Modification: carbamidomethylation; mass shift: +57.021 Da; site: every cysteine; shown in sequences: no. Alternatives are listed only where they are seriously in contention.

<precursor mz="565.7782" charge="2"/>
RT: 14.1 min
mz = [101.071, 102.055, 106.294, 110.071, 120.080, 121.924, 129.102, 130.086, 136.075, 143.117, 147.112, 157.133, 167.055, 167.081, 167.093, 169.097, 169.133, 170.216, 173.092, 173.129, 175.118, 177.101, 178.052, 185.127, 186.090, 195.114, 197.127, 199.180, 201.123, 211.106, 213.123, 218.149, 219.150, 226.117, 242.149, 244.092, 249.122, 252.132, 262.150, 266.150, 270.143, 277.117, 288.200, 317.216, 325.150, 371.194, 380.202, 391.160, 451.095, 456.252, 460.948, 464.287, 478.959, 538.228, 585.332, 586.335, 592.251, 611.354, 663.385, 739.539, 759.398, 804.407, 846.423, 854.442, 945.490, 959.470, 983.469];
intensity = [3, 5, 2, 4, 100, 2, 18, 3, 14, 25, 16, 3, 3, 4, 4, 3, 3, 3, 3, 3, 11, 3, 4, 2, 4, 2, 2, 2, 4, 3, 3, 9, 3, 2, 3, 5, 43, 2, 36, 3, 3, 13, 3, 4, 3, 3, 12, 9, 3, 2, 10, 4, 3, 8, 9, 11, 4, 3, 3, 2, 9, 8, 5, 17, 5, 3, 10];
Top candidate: FENEFFVAK
P(correct): 99%
Chemical formula: C55H75N11O15
Precursor mass error: -2.3 ppm
Share of listed intensity explained: 49%
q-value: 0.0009
Source protein: Myosin-J heavy chain (myoJ, P54697)
Residues: 1447-1455
Measured neutral mass: 1129.542 Da
Order taken from the database: F1-E2
Assignments: immonium E at 102.055; immonium F at 120.080; y1-H2O at 129.102; y1-NH3 at 130.086; y1 at 147.112; y2-NH3 at 201.123; y2 at 218.149; y2 isotope at 219.150; internal EN at 244.092; a2 at 249.122; b2 at 277.117; y3 at 317.216; b3 at 391.160; y4 at 464.287; internal NEFF at 538.228; y5 at 611.354; y7 at 854.442

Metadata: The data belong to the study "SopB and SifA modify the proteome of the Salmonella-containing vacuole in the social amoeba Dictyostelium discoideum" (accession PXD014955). The study's record names Dictyostelium discoideum and Salmonella enterica subsp. enterica serovar Typhimurium str. 14028S. Recorded for this sample: fraction: gel slice 2. enzyme=trypsin. Which instrument and fragmentation? Q Exactive and HCD.